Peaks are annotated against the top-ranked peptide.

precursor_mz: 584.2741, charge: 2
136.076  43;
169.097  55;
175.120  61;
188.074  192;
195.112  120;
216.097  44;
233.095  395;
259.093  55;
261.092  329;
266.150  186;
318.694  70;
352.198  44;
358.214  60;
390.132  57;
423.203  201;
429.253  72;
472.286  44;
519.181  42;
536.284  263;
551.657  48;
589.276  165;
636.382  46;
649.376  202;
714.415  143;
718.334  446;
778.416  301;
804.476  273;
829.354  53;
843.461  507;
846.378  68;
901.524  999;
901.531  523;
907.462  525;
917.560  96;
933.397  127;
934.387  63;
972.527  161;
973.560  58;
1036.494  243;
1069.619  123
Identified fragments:
907.462,y7
843.461,y7-CH4SO
233.095,a2
261.092,b2
778.416,y6
536.284,y4
1036.494,y8
649.376,y5
423.203,y3
714.415,y6-CH4SO
175.120,y1
390.132,b3
472.286,y4-CH4SO
519.181,b4
Match: MEEELIM(+15.99)TR (0.99)
Mods: oxidation on M7 | Calculated mass: 1166.5311 Da | Explained intensity: 44% | Backbone bonds with an ion: 7 of 8 | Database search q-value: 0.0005 | Protein match: Ecotropic viral integration site 5 ortholog isoform X1 (LOC113495583, A0A7E5VPF0) | Observed mass: 1166.534 Da

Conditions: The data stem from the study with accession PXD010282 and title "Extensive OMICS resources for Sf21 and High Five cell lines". The study covers Spodoptera frugiperda and Trichoplusia ni. Recorded for this sample: strain: High Five; material: cells; extract: tryptic peptides, high pH reversed-phase prefractionated; method: MaxQuant Andromeda peak list, HCD FTMS. The sample was digested using trypsin. The software merged each recognised isotope cluster into one peak at charge 1.